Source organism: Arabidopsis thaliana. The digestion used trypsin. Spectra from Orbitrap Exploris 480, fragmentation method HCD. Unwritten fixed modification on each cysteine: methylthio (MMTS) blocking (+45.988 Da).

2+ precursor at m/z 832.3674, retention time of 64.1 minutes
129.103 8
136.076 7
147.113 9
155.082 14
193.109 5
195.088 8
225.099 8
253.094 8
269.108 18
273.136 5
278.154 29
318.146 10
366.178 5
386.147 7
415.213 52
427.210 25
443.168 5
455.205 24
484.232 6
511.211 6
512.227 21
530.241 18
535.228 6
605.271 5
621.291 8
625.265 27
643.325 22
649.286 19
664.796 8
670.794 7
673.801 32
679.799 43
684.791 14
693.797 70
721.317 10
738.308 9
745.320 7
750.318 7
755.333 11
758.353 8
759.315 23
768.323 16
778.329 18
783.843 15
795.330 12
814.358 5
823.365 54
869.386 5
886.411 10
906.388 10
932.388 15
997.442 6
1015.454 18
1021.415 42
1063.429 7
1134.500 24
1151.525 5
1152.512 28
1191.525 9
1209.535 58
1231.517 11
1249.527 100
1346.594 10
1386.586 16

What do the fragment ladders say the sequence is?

The precursor has m/z 832.3674 and charge 2+, which gives a neutral mass of 1662.720 Da.

y ladder, starting at 19.018 for water plus a proton, read from the C-terminus:
y1 147.113: +128.095 = K
y2 278.154: +131.041 = M
y3 415.213: +137.059 = H
y4 530.241: +115.028 = D
y5 643.325: +113.084 = L/I
y6 758.353: +115.028 = D
y7 886.411: +128.058 = Q
y8 1015.454: +129.043 = E
y9 1152.512: +137.058 = H
y10 1209.535: +57.023 = G
y11 1346.594: +137.059 = H
Last y -> MH+ (whole peptide): 317.13 = a mass that would fit M + W

b fragments, read from the N-terminus, starting with one proton (1.007):
b2 155.082: +154.075 = a mass that would fit G + P
b3 318.146: +163.064 = Y
b4 455.205: +137.059 = H
b5 512.227: +57.022 = G
b6 649.286: +137.059 = H
b7 778.329: +129.043 = E
b8 906.388: +128.059 = Q
b9 1021.415: +115.027 = D
b10 1134.500: +113.085 = L/I
b11 1249.527: +115.027 = D
b12 1386.586: +137.059 = H
Subtracting water and the last b ion from MH+: 259.13 = a mass that would fit K + M

Result: {154.075}YHGHEQDLDHMK, incomplete where a mass is shown. Mass does not tell L from I, so L stands for either.

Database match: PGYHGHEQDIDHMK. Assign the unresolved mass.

154.075 Da is PG, whose residues add up to 154.074.
The whole peptide comes to 1662.721 Da, against 1662.720 measured.

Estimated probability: 99%
Annotation: y1+ +K 147.113, y2+ +M 278.154, y3+ +H 415.213, y4+ +D 530.241, y5+ +I 643.325, y6+ +D 758.353, y7+ +Q 886.411, y8+ +E 1015.454, y9+ +H 1152.512, y10+ +G 1209.535, y10++ 605.271, y11+ +H 1346.594, y11++ 673.801, y12++ +Y 755.333, y13++ +G 783.843, b2+ +PG 155.082, b3+ +Y 318.146, b4+ +H 455.205, b5+ +G 512.227, b6+ +H 649.286, b7+ +E 778.329, b8+ +Q 906.388, b9+ +D 1021.415, b9++ 511.211, b10+ +I 1134.500, b11+ +D 1249.527, b11++ 625.265, b12+ +H 1386.586, b12++ 693.797, b13++ +M 759.315, y1-H2O+ 129.103, y7-NH3+ 869.386, y8-H2O+ 997.442, y10-H2O+ 1191.525, y11-H2O++ 664.796, b11-H2O+ 1231.517, b12-H2O++ 684.791, b13-H2O++ 750.318, a4+ 427.210, a5+ 484.232, a6+ 621.291, precursor-H2O++ 823.365, int(HG) 195.088, int(DH-CO) 225.099, int(DH) 253.094, int(HM) 269.108, int(IDH) 366.178, immonium Y 136.076